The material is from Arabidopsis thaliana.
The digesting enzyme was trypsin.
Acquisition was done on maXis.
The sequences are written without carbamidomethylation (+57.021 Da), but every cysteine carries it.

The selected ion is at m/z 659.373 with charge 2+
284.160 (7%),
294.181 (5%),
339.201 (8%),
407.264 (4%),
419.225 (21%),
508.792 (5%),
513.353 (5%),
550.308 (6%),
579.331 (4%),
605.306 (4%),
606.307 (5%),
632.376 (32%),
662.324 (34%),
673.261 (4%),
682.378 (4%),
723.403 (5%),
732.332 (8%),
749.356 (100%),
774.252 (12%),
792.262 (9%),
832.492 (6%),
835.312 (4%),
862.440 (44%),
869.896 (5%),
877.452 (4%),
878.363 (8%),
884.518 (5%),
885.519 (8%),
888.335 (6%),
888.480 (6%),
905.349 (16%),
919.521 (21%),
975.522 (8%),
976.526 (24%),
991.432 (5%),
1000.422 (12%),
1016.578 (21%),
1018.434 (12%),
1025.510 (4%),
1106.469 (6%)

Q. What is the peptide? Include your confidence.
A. VTTPSSLPQIFK
Estimated confidence: 0.99
Not ruled out: none

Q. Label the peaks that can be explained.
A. 284.160 -> b3-H2O; 294.181 -> y2; 339.201 -> LPQ internal; 407.264 -> y3; 508.792 -> y9++; 550.308 -> y10-H2O++; 632.376 -> y5; 832.492 -> y7; 919.521 -> y8; 1016.578 -> y9